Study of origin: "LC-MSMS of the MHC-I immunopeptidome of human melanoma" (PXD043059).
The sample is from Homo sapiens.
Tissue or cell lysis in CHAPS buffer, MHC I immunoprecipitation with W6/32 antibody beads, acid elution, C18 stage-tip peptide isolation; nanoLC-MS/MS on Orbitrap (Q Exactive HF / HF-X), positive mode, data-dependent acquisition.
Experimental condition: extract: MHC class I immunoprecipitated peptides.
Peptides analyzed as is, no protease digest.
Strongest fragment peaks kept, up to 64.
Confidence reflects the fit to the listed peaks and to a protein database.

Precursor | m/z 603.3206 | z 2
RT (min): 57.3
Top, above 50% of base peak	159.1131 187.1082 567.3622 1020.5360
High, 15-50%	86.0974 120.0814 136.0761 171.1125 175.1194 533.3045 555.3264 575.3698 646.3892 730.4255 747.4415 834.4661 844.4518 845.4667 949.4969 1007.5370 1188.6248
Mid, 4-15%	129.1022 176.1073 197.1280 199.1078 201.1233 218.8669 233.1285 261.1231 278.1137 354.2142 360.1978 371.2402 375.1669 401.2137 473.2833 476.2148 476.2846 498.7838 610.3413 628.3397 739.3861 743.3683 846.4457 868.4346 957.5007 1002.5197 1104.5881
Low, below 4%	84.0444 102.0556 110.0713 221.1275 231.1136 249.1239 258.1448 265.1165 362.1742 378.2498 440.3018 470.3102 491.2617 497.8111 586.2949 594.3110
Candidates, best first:
#1 TPYNYPVPVR - firm
Modifications: none
Molecular formula: C57H84N14O15
Theoretical neutral mass: 1204.6241 Da
Error: +2.1 ppm
Matched intensity: 27%
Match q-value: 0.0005
Source protein: NADH dehydrogenase [ubiquinone] 1 alpha subcomplex subunit 3 (NDUFA3, O95167)
Position in protein: 49-58
Species: Homo sapiens
Marked peaks: y5 at 567.3622, y8 at 1007.5370, y6 at 730.4255, imm(Y) at 136.0761, y1 at 175.1194, a2 at 171.1125, y3 at 371.2402, int(PYN) at 375.1669, b2 at 199.1078, y3-17 at 354.2142, y9 at 1104.5881, b4 at 476.2148, b3 at 362.1742, precursor-18(2+) at 594.3110, y4 at 470.3102
Further peaks fit a co-eluting peptide: SVADSTLGSLTR (2+), giving b2 at 187.1082, b3 at 258.1448, y4 at 476.2846, y5 at 533.3045, y6 at 646.3892, y7 at 747.4415, y8 at 834.4661, y9 at 949.4969, y10 at 1020.5360